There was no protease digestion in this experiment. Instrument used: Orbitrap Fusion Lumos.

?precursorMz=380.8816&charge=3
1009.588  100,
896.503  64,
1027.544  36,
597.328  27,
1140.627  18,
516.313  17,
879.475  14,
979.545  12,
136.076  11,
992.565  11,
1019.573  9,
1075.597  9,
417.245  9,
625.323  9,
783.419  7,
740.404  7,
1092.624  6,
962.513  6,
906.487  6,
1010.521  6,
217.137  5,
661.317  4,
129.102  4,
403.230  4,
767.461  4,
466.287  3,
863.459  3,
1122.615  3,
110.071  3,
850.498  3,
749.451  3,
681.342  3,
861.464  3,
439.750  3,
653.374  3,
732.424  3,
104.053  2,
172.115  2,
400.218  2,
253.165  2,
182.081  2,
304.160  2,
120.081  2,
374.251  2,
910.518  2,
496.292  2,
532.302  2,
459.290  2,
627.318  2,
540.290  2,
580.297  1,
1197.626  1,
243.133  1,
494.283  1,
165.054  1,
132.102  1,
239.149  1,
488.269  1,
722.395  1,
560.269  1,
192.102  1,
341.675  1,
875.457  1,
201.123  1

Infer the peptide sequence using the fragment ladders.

From precursor m/z 380.8816 and charge 3+, the neutral mass comes to 1139.623 Da.

y series, read from the C-terminus, beginning at water plus a proton (19.018):
y1 132.102: +113.084 = L/I
y3 417.245: +285.143 = tentatively E + R, or V + W, order unknown
y4 516.313: +99.068 = V
y5 653.374: +137.061 = H
y6 740.404: +87.030 = S
y7 896.503: +156.099 = R
y8 1009.588: +113.085 = L/I
Mass difference, last y ion to MH+: 131.04 = M

b ladder from the N-terminus, baseline proton = 1.007:
b? 488.269: +487.262 = residues not identified by this step
b? 625.323: +137.054 = H

From these steps alone: MLRSHV<285.143>L. L stands for leucine or isoleucine, which have the same mass.

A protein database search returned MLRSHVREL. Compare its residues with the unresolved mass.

The gap of 285.143 is RE, calculated 285.144.
Total: 1139.623 Da calculated, 1139.623 Da from the precursor.

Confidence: 0.99
Peak annotations:
imm. M: 104.053
imm. H: 110.071
y_1: 132.102
b_3++: 201.123
a_2: 217.137
y_2-H2O: 243.133
b_5-H2O++: 304.160
y_3-NH3: 400.218
y_3: 417.245
y_7-H2O++: 439.750
b_4: 488.269
int. LRSH: 494.283
y_8-H2O++: 496.292
y_4: 516.313
a_5: 597.328
b_5: 625.323
y_5: 653.374
y_6-H2O: 722.395
y_6: 740.404
b_7-NH3: 863.459
y_7-NH3: 879.475
y_7: 896.503
y_8-NH3: 992.565
y_8: 1009.588
precursor: 1140.627